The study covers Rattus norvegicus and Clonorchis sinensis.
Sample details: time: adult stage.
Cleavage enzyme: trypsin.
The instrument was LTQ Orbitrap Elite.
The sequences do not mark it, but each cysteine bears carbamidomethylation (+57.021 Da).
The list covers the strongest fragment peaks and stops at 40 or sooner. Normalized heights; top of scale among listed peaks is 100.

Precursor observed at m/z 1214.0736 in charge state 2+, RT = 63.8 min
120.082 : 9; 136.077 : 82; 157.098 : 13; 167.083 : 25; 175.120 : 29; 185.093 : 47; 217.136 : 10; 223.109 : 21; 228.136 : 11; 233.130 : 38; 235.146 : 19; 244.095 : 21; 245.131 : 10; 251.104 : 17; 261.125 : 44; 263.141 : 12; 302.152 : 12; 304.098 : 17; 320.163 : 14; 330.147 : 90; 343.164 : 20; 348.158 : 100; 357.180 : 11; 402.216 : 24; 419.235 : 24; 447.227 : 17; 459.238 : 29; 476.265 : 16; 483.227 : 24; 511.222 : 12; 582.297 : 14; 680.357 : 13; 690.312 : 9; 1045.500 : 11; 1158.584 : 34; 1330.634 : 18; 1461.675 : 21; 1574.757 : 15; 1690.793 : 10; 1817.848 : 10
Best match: YPSYVQDIMGDIFSMGFGPFR
Assignment confidence: 0.99
Formula: C113H159N25O31S2 | Calculated monoisotopic mass: 2426.1075 Da | Mass error: +10.3 ppm | Matched intensity: 95% | Backbone bonds with an ion: 12 of 20 | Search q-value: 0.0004 | Measured neutral mass: 2426.133 Da | Residues the ladder does not order: Y1-P2, Q6-D7, G10-D11, F13-M15, G16-F17, G18-F20
Fragment ions: 120.082: imm. F; 136.077: imm. Y; 157.098: internal PS-CO; 167.083: internal PS-H2O; 175.120: y1+; 185.093: internal PS; 217.136: internal PF-CO; 223.109: internal SY-CO; 228.136: internal VQ; 233.130: a2+; 235.146: internal YV-CO; 244.095: internal QD; 245.131: internal PF; 251.104: internal SY; 261.125: b2+; 263.141: internal YV; 302.152: internal FGP; 304.098: internal MGD; 320.163: a3+; 330.147: b3-H2O+; 343.164: internal VQD; 348.158: b3+; 357.180: internal QDI; 402.216: y3-NH3+; 447.227: internal PSYV; 459.238: y4-NH3+; 476.265: y4+; 483.227: a4+; 511.222: b4+; 680.357: y6+; 690.312: internal PSYVQD; 1045.500: y9+; 1158.584: y10+; 1330.634: y12+; 1461.675: y13+; 1574.757: y14+; 1817.848: y16+